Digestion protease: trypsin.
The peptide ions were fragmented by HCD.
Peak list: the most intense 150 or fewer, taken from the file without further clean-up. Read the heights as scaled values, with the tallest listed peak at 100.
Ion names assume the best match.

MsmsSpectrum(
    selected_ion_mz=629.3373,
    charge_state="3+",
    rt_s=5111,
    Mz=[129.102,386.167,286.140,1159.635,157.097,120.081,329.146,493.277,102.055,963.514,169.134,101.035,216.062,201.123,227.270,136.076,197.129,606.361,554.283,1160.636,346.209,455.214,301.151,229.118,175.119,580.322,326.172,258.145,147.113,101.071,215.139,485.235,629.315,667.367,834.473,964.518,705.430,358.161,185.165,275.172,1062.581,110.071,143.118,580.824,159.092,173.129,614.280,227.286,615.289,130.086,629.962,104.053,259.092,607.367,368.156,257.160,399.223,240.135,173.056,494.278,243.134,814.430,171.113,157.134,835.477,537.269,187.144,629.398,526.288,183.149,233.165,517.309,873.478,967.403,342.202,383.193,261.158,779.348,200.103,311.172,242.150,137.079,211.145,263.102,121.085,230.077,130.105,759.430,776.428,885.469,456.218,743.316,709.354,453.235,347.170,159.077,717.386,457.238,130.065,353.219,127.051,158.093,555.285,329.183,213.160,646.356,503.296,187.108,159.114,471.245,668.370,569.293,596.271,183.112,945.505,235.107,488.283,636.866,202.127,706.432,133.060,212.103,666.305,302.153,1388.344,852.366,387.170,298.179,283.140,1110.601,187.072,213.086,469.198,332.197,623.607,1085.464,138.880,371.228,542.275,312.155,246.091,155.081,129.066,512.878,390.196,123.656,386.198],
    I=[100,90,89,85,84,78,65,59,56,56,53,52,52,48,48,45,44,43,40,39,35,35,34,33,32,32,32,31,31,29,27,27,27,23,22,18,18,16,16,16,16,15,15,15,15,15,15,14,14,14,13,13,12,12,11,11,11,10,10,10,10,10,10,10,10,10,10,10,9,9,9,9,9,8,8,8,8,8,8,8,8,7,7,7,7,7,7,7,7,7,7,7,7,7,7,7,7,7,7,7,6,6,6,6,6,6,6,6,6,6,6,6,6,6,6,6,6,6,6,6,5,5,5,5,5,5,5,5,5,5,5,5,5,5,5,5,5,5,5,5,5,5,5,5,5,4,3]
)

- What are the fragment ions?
  b1 101.04
immonium Q 101.07
immonium E 102.06
immonium F 120.08
immonium F isotope 121.09
y1-H2O 129.10
y1-NH3 130.09
y1-H2O isotope 130.11
internal LG-CO 143.12
y1 147.11
internal GV 157.10
internal PV-CO 169.13
internal LG 171.11
internal IP-CO 183.15
internal VI-CO 185.17
internal PV 197.13
internal AQ 200.10
internal DL-CO 201.12
internal DL-CO isotope 202.13
internal IP 211.15
internal VI 213.16
internal EI-CO 215.14
b2 216.06
internal DL 229.12
internal IF-CO 233.17
internal EI 243.13
y2-H2O 257.16
y2-NH3 258.15
internal EE 259.09
internal IF 261.16
y2 275.17
internal DLG 286.14
a3 301.15
a3 isotope 302.15
internal PVE 326.17
b3 329.15
y3-NH3 329.18
internal IFA 332.20
internal VEI 342.20
y3 346.21
internal FAQ 347.17
y6++ 353.22
internal VEE 358.16
b4-H2O 368.16
b4 386.17
b4 isotope 387.17
internal LGVE 399.22
internal PVEE 455.21
internal PVEE isotope 456.22
a5 457.24
internal EEVI 471.25
b5 485.24
y4 493.28
y4 isotope 494.28
internal PVEEV 554.28
internal PVEEV isotope 555.29
y10++ 580.32
y10++ isotope 580.82
b6-H2O 596.27
y5 606.36
y5 isotope 607.37
b6 614.28
y11++ 636.87
internal PVEEVI 667.37
internal PVEEVI isotope 668.37
y6 705.43
y6 isotope 706.43
b7-H2O 709.35
y7 834.47
y7 isotope 835.48
y8-H2O 945.51
y8 963.51
y8 isotope 964.52
y9 1062.58
y10 1159.64
y10 isotope 1160.64

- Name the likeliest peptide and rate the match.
  (+43.01)-GDLGVEIPVEEVIFAQK
Probability correct: 90%
Alternatives: -